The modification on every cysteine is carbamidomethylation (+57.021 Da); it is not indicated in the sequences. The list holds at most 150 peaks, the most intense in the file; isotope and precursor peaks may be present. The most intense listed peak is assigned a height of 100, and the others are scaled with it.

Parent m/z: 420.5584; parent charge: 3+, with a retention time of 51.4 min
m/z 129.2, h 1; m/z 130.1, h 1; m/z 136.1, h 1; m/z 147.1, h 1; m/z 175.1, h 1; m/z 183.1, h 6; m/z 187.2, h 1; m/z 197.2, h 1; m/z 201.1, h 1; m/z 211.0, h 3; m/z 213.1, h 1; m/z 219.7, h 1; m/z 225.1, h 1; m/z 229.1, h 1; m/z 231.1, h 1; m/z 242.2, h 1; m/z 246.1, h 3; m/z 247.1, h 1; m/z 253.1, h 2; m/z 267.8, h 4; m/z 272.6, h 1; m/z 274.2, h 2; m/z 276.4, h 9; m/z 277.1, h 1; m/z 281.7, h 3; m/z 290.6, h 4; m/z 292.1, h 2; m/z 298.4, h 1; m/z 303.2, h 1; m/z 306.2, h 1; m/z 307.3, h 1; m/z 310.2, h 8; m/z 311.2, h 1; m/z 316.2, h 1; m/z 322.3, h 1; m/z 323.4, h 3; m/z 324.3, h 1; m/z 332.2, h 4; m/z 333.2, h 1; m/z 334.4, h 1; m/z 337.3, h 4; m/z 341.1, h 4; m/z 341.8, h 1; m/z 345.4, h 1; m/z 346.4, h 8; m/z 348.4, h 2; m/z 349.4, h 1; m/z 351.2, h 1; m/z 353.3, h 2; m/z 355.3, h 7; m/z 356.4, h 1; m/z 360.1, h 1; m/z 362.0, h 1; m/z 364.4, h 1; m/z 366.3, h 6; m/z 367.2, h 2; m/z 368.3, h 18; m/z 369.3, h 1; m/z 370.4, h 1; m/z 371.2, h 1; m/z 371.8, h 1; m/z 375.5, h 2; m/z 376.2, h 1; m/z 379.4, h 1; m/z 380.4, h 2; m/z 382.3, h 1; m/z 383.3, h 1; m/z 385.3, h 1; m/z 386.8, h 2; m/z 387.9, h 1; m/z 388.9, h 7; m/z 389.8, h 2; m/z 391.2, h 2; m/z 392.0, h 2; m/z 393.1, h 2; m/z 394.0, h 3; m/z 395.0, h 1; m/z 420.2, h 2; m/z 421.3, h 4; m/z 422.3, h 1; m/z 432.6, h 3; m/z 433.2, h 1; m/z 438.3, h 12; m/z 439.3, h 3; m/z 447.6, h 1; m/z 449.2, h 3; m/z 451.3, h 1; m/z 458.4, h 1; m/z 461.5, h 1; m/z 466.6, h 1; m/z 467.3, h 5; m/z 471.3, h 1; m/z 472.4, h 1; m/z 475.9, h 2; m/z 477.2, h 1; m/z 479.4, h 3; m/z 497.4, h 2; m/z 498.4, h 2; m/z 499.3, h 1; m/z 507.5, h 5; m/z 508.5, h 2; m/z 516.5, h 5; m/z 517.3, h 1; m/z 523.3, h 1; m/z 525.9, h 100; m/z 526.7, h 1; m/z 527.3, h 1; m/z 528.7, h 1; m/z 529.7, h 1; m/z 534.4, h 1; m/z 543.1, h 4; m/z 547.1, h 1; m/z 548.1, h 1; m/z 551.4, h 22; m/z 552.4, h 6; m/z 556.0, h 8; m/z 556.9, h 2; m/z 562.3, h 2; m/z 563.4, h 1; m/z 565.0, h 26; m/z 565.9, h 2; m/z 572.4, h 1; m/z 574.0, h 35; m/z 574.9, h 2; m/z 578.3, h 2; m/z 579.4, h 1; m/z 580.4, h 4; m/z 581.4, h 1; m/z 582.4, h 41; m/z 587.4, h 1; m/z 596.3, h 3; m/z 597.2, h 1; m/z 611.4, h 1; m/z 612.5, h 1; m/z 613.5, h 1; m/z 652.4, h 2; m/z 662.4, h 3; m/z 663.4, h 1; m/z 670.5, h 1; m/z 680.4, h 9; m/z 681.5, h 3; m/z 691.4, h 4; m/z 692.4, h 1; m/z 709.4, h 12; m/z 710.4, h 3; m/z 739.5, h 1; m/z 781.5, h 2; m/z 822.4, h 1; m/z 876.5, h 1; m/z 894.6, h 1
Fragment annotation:
276.4	y4++
310.2	y2
355.3	b6++
366.3	b3
367.2	b3 isotope
391.2	y6++
438.3	y3
439.3	y3 isotope
479.4	b4
516.5	y8++
551.4	y4
552.4	y4 isotope
562.3	b5-H2O
563.4	b5-H2O isotope
565.0	y9-H2O++
574.0	y9++
580.4	b5
581.4	b5 isotope
662.4	y5-H2O
663.4	y5-H2O isotope
680.4	y5
681.5	y5 isotope
691.4	b6-H2O
692.4	b6-H2O isotope
709.4	b6
710.4	b6 isotope
Candidate sequences: {"LDHLTELQYK": "very strong, 99%"}
PTMs: none; Chemical formula: C57H90N14O18; Calculated monoisotopic mass: 1258.6558 Da; Precursor error: -1.9 ppm; Matched intensity: 34%; Bond coverage: 8 of 9; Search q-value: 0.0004; Observed mass: 1258.653 Da; Residues the ladder does not order: Y9-K10

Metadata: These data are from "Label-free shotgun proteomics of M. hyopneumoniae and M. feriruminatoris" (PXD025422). The study's record names Mesomycoplasma hyopneumoniae 232 and Mycoplasma feriruminatoris. Conditions of this sample: strain: 232; material: cells; medium: Hayflick medium without glucose with 0.5% sodium pyruvate; time: 48 h growth. The proteins were cleaved with trypsin. Acquisition: CID on LTQ Orbitrap Velos. Fragment masses are of low resolution, good to about 0.5 m/z.